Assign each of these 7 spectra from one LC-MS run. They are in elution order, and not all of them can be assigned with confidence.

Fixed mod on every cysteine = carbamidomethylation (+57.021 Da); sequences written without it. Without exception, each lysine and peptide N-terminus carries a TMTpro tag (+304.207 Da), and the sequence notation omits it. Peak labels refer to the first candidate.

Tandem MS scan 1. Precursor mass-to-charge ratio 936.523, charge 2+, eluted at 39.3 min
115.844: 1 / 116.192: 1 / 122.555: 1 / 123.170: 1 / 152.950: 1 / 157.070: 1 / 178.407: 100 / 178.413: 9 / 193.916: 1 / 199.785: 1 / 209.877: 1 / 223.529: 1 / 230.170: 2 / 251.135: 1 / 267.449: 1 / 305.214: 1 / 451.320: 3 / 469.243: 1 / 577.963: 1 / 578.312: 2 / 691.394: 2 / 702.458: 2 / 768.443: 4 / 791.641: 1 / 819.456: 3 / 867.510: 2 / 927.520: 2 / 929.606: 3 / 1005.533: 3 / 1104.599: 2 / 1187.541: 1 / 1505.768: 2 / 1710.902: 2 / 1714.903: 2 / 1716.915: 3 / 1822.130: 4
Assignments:
451.320: y1
768.443: y4
867.510: y5
578.312: b3
691.394: b4
819.456: b5
1005.533: b6
1104.599: b7
927.520: precursor-H2O^2+
305.214: intact tag
Proposed peptide: SGEIQWVSTEK (confidence 90%)
Chemical formula: C71[13C]14H136N16[15N]4O26; Share of listed intensity explained: 14%; Source protein: Wings apart-like protein homolog (WAPL, Q7Z5K2); Position in protein: 1076-1086

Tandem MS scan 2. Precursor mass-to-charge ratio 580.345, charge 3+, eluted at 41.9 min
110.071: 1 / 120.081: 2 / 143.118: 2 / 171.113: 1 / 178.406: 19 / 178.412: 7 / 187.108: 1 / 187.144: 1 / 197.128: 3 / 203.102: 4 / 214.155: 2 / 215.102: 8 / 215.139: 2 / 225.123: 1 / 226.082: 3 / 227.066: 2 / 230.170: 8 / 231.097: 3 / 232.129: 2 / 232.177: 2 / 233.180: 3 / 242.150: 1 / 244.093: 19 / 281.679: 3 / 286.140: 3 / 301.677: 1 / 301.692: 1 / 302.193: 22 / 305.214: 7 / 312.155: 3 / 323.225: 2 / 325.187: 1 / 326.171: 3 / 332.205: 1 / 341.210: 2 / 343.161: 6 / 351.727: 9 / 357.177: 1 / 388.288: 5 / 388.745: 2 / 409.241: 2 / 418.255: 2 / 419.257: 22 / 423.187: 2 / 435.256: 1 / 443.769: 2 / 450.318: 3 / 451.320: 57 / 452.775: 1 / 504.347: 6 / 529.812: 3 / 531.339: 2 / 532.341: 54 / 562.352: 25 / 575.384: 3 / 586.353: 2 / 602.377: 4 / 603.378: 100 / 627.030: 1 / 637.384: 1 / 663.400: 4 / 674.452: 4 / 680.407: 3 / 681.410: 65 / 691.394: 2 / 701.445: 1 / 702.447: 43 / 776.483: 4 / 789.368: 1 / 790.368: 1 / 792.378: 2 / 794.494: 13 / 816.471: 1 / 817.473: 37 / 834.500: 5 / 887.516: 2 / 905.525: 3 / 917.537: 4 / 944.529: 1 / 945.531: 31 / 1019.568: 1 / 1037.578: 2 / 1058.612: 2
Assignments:
451.320: y1
681.410: y3
341.210: y3^2+
794.494: y4
1037.578: y6
419.257: b1
532.341: b2
603.378: b3
702.447: b4
817.473: b5
945.531: b6
1058.612: b7
562.352: y2-H2O
281.679: y2-H2O^2+
663.400: y3-H2O
332.205: y3-H2O^2+
776.483: y4-H2O
388.745: y4-H2O^2+
905.525: y5-NH3
452.775: y5-H2O^2+
1019.568: y6-H2O
586.353: b3-NH3
504.347: a2
575.384: a3
674.452: a4
917.537: a6
143.118: int(AV-CO)
171.113: int(AV)
187.108: int(VD-CO)
187.144: int(LT-CO)
197.128: int(LT-H2O)
203.102: int(TE-CO)
214.155: int(QL-CO)
215.102: int(VD)
215.139: int(LT)
231.097: int(TE)
242.150: int(QL)
244.093: int(DQ)
286.140: int(AVD)
343.161: int(VDQ)
357.177: int(DQL)
305.214: intact tag
Proposed peptide: NIAVDQLTEK (confidence 99%)
Chemical formula: C64[13C]14H133N15[15N]4O24; Share of listed intensity explained: 79%; Source protein: Regulator of nonsense transcripts 1 (UPF1, Q92900); Position in protein: 535-544

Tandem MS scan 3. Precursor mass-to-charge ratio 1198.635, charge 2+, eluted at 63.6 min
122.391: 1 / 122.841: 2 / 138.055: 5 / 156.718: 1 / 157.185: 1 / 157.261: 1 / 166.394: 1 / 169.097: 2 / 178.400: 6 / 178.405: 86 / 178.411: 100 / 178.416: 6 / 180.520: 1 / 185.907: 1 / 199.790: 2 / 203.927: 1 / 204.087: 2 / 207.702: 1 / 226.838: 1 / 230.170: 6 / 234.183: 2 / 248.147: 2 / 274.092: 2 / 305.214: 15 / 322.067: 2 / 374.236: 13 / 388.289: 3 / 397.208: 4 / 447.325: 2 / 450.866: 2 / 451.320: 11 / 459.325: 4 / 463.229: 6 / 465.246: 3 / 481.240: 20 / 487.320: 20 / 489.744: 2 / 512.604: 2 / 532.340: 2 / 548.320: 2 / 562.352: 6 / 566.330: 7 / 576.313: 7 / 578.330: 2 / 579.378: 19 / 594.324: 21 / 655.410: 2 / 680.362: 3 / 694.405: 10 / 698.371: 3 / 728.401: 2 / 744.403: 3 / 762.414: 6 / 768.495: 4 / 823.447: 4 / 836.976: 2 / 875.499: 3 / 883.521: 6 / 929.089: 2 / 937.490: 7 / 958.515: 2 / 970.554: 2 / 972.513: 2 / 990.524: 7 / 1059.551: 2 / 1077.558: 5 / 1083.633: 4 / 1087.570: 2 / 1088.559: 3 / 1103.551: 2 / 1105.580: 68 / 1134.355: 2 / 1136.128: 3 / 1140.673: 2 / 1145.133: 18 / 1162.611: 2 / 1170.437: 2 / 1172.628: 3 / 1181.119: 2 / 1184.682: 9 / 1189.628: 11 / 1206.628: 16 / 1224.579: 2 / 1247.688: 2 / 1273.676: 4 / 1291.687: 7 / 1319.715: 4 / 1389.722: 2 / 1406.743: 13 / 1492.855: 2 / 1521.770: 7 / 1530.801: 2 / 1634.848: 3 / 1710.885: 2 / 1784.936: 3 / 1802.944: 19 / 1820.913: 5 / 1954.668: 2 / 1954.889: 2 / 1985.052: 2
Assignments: -
Proposed peptide: unknown

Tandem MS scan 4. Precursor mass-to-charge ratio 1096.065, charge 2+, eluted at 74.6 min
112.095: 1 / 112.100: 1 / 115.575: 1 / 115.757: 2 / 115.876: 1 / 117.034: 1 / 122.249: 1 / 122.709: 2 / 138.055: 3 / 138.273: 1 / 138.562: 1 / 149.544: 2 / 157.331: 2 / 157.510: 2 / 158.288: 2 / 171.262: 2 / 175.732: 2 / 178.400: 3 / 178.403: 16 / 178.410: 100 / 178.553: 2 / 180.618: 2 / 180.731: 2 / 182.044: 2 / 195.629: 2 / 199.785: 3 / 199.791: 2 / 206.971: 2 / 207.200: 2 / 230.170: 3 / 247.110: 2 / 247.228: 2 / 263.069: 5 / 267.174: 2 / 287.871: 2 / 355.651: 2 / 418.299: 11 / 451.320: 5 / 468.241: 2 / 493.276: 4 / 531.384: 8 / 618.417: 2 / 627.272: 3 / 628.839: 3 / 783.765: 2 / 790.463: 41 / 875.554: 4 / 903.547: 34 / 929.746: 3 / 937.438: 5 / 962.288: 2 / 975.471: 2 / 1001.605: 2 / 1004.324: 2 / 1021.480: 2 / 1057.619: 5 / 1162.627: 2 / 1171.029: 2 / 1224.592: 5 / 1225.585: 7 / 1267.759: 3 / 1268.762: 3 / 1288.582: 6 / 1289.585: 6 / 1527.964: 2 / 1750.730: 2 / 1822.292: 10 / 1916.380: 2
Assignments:
1288.582: y13
418.299: b1
531.384: b2
618.417: b3
790.463: b5
903.547: b6
1057.619: b8
1267.759: b10
1224.592: y13-CH4SO
875.554: a6
493.276: int(PGPLQ)
1225.585: y13-CH4SO M+1
1268.762: b10 M+1
1289.585: y13 M+1
Proposed peptide: LISGDIPGPLQGSGQDM(ox)VS (confidence 80%); alternatively another sequence or form (confidence 20%)

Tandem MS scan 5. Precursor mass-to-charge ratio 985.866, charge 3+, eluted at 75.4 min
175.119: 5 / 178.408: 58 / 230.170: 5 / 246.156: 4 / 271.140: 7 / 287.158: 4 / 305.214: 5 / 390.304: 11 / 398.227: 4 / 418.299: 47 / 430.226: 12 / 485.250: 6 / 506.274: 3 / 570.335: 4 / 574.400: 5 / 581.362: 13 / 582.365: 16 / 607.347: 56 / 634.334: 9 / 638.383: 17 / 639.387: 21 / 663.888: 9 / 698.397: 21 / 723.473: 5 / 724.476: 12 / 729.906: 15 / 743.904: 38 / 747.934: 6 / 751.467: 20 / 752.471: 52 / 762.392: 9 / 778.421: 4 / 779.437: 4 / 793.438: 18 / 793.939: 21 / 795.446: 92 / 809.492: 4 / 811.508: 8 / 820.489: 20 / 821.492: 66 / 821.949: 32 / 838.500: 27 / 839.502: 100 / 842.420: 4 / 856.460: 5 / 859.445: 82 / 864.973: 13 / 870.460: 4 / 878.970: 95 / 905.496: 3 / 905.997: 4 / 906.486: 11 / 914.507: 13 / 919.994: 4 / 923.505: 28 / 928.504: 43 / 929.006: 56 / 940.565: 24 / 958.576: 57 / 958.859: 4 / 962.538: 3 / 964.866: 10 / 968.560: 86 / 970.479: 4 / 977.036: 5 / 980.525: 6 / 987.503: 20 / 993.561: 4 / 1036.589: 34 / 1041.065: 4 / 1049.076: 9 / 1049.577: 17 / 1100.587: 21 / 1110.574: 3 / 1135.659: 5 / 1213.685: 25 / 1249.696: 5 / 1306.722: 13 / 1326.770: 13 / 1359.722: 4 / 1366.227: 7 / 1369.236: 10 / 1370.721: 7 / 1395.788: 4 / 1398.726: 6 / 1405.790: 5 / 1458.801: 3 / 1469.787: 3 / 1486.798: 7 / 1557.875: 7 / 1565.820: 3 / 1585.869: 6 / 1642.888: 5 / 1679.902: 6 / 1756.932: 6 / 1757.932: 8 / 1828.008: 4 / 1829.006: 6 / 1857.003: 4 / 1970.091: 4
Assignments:
175.119: y1
246.156: y2
506.274: y4
634.334: y6
762.392: y8
859.445: y9
430.226: y9^2+
987.503: y10
1100.587: y11
1370.721: y14
1469.787: y15
418.299: b1
574.400: b2
1213.685: b8
607.347: b8^2+
1326.770: b9
663.888: b9^2+
1486.798: b10
743.904: b10^2+
1585.869: b11
793.438: b11^2+
1642.888: b12
821.949: b12^2+
1756.932: b13
878.970: b13^2+
928.504: b14^2+
1049.076: b16^2+
570.335: y6-CH4SO
698.397: y8-CH4SO
795.446: y9-CH4SO
842.420: y9-NH3
398.227: y9-CH4SO^2+
923.505: y10-CH4SO
970.479: y10-NH3
1036.589: y11-CH4SO
1135.659: y12-CH4SO
1249.696: y13-CH4SO
1306.722: y14-CH4SO
1405.790: y15-CH4SO
1565.820: y16-CH4SO
870.460: b13-NH3^2+
919.994: b14-NH3^2+
390.304: a1
1458.801: a10
1557.875: a11
271.140: int(VGN)
305.214: intact tag
793.939: b11^2+ M+1
929.006: b14^2+ M+1
1049.577: b16^2+ M+1
1757.932: b13 M+1
Proposed peptide: LRPEQLGDICVGNVLQPGAGAIM(ox)AR (confidence 99%)
Chemical formula: C120[13C]7H216N36[15N]2O38S2; Share of listed intensity explained: 55%; Source protein: 3-ketoacyl-CoA thiolase, peroxisomal (ACAA1, P09110); Position in protein: 78-102

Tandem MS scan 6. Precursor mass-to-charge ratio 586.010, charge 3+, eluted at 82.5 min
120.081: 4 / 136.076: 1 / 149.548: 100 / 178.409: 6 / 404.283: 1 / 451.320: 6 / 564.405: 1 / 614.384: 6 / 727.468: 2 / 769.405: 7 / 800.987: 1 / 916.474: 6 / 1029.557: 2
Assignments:
451.320: y1
614.384: y2
727.468: y3
404.283: b1
769.405: b4
916.474: b5
1029.557: b6
120.081: immonium F
136.076: immonium Y
Proposed peptide: VYSDFLLYK (confidence 99%)
Chemical formula: C73[13C]14H132N12[15N]4O21; Share of listed intensity explained: 24%; Source protein: Cathepsin B (CTSB, P07858); Position in protein: 255-263

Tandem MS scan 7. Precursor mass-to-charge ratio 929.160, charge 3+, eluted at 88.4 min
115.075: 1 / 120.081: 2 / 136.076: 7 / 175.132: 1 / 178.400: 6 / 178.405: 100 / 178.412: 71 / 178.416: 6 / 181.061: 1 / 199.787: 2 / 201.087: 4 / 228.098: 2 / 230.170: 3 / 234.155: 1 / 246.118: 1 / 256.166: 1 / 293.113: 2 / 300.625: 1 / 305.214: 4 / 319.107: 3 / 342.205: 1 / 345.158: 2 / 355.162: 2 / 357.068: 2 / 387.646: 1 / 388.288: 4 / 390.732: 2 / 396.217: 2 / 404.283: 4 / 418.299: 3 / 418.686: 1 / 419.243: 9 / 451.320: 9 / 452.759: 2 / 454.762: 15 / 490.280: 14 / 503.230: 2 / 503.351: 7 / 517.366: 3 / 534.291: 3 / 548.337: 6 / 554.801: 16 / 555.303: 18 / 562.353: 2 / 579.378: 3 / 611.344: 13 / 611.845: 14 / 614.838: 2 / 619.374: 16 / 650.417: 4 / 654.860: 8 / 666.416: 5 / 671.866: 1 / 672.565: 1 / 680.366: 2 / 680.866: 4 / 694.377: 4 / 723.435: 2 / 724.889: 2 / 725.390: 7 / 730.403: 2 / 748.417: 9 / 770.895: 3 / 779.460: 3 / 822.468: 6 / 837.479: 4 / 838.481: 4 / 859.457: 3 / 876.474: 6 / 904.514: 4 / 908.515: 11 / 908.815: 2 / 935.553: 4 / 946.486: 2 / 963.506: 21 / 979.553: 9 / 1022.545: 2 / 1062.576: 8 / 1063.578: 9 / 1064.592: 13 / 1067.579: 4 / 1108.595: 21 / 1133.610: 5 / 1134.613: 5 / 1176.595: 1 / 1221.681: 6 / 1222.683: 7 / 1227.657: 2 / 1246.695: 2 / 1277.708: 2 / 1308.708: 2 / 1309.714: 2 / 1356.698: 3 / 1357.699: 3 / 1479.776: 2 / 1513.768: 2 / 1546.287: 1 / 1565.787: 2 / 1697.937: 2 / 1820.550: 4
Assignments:
451.320: y1
548.337: y2
619.374: y3
748.417: y4
876.474: y5
963.506: y6
1062.576: y7
1133.610: y8
1246.695: y9
404.283: b1
503.351: b2
666.416: b3
723.435: b4
837.479: b6
908.515: b7
979.553: b8
1108.595: b9
1221.681: b10
1308.708: b11
730.403: y4-H2O
946.486: y6-NH3
256.166: int(ALA)
319.107: int(SCA)
345.158: int(CAL)
136.076: immonium Y
305.214: intact tag
1063.578: y7 M+1
1134.613: y8 M+1
1222.683: b10 M+1
1309.714: b11 M+1
Proposed peptide: VVYGGGAAEISCALAVSQEAD(-h2o)K (confidence 90%)
Chemical formula: C109[13C]14H199N27[15N]4O39S; Share of listed intensity explained: 31%; Source protein: T-complex protein 1 subunit epsilon (CCT5, P48643); Position in protein: 418-439

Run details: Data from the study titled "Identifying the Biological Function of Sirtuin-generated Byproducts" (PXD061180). The sample was taken from Homo sapiens. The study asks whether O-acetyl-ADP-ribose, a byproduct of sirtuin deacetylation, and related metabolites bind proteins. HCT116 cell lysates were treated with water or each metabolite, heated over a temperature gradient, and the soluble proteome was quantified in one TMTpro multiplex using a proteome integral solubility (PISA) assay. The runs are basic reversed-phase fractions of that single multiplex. HCT116 NP-40 lysates treated 30 min with 1 mM metabolite or water, heated 48-58 °C, soluble fraction pooled, SP3 trypsin/LysC digestion, TMTpro labelling, basic RP fractionation (12 fractions), nanoLC-MS/MS on Orbitrap Fusion Lumos, HCD MS2. Recorded for this sample: strain: HCT116; material: cell lysate; extract: soluble fraction after 48-58 °C heat gradient; multiplexed treatments: water control, O-acetyl-ADP-ribose, ADP-ribose, nicotinamide, NAD, AMP (1 mM each). The peptides come from proteins digested with trypsin. Precursors were fragmented using HCD; instrument: Orbitrap Fusion Lumos.